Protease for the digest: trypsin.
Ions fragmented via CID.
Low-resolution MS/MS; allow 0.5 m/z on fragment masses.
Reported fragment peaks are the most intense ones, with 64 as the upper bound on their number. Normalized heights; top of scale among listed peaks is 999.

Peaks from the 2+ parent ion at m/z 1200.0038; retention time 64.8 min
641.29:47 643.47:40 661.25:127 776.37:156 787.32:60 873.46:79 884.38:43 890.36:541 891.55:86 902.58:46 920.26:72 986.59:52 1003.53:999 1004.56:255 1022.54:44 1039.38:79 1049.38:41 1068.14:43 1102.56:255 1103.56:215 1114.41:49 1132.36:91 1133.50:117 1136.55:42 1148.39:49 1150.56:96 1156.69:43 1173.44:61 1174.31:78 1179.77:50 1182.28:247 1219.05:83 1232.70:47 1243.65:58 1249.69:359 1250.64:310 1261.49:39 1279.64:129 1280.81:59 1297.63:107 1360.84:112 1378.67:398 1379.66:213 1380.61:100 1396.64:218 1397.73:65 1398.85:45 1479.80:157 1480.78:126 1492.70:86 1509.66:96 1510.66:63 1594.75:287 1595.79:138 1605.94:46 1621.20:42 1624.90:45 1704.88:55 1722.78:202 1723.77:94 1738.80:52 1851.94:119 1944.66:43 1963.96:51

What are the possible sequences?
TEDDSEGADTEFVLNDEIDER
Assignment confidence: very high, 99%

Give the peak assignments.
661.25 y(5)
776.37 y(6)
890.36 y(7)
1003.53 y(8)
1102.56 y(9)
1249.69 y(10)
1378.67 y(11)
1479.80 y(12)
1594.75 y(13)
1722.78 y(15)
1851.94 y(16)
920.26 b(9)
1150.56 b(11)
1297.63 b(12)
1396.64 b(13)
1509.66 b(14)
1738.80 b(16)
643.47 y(5)-18
873.46 y(7)-17
986.59 y(8)-17
1232.70 y(10)-17
1704.88 y(15)-18
787.32 b(8)-18
1132.36 b(11)-18
1279.64 b(12)-18
1963.96 b(18)-17
891.55 y(7)+i
1004.56 y(8)+i
1103.56 y(9)+i
1250.64 y(10)+i
1280.81 b(12)-18+i
1379.66 y(11)+i
1397.73 b(13)+i
1480.78 y(12)+i
1510.66 b(14)+i
1595.79 y(13)+i
1723.77 y(15)+i

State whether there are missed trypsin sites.
It has none.

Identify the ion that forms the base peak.
The peak at m/z 1003.53 comes from y(8), that is, the last 8 residues (LNDEIDER), charge 1+.